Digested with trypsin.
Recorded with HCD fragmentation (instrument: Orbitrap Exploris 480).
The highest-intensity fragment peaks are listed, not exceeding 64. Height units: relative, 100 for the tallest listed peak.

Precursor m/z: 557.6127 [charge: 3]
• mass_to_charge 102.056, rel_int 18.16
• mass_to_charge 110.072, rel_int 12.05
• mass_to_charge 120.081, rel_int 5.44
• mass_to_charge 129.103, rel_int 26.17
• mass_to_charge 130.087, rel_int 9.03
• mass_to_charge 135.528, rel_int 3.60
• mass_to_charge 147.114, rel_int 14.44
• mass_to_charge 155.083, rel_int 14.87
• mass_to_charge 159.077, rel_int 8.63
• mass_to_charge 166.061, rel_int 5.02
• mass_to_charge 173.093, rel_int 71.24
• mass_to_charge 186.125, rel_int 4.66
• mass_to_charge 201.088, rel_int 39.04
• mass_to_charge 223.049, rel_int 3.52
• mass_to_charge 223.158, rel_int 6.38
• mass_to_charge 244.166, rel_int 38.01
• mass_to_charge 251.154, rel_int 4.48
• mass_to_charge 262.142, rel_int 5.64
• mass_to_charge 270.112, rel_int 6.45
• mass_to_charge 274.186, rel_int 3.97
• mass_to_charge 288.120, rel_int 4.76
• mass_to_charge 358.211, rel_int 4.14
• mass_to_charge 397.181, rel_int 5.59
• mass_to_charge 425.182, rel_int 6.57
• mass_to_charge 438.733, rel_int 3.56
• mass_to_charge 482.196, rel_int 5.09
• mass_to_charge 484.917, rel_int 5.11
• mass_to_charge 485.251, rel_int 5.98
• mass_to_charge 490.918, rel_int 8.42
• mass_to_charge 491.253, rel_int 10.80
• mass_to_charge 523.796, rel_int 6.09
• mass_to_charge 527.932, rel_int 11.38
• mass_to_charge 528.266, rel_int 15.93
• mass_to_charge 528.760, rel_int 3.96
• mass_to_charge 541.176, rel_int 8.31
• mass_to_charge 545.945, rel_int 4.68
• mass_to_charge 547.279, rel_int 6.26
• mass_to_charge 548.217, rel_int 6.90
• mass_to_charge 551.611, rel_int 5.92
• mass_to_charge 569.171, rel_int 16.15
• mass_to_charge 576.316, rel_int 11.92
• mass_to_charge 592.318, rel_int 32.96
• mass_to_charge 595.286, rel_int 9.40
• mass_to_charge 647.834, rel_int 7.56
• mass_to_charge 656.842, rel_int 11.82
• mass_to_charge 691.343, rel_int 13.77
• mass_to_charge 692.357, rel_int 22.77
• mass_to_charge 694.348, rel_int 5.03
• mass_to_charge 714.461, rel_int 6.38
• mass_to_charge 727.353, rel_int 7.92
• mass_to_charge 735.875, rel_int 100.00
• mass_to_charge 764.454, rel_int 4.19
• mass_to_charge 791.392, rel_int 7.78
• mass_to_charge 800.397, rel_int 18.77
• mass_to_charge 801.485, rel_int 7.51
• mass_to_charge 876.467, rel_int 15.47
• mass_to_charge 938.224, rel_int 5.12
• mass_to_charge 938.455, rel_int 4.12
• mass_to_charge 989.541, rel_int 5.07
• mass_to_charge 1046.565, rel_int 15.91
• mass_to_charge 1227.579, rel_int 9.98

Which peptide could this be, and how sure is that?
AESAEHGLGKDAFNPK
Assignment confidence: very high
Lower-ranked matches: none in contention

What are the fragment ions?
ion	m/z
y14(2+)	735.88
a2	173.09
b2	201.09
y2	244.17
y11(2+)	592.32
y1-H2O	129.10
y13(2+)	692.36
y15(2+)	800.40
immonium E	102.06
y10	1046.57
y8	876.47
y1	147.11
y6	691.34
immonium H	110.07
y5	576.32
y12(2+)	656.84
y14(3+) iso1	491.25
y1-NH3	130.09
internal-SA	159.08
y14(3+)	490.92
y14-NH3(2+)	727.35
y15-H2O(2+)	791.39
y12-H2O(2+)	647.83
internal-SAEH	425.18
b3-H2O	270.11
prec-H2O(3+)	551.61
immonium F	120.08
y9	989.54
b3	288.12
internal-GK	186.13
y3	358.21
y8(2+)	438.73